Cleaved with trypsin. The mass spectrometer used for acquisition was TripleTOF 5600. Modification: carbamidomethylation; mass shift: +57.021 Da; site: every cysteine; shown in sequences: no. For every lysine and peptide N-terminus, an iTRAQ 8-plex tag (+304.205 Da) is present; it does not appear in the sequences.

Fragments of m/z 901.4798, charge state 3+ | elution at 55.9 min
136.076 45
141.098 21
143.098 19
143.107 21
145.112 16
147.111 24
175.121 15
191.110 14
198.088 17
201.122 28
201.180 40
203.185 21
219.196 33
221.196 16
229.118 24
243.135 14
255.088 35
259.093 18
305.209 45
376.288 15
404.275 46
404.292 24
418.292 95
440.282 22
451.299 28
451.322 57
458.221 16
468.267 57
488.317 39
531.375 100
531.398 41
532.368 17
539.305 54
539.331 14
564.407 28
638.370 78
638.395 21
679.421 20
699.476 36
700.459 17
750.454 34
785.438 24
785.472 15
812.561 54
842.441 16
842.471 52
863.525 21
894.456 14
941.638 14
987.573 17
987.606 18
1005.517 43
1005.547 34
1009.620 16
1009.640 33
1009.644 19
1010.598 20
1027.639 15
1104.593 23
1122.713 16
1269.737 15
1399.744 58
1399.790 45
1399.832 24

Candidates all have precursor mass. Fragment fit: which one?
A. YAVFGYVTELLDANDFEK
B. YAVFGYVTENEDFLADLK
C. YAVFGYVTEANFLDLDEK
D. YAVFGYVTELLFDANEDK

Option B. b and y ion matches: 8 for A, 11 for B, 8 for C and 8 for D.

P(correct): 0.99
Peaks accounted for: 136.076: Y immonium | 305.209: intact tag | 440.282: a1 | 451.322: y1 | 468.267: b1 | 539.305: b2 | 564.407: y2 | 638.370: b3 | 679.421: y3 | 750.454: y4 | 785.438: b4 | 842.471: b5 | 863.525: y5 | 1005.547: b6 | 1010.598: y6 | 1104.593: b7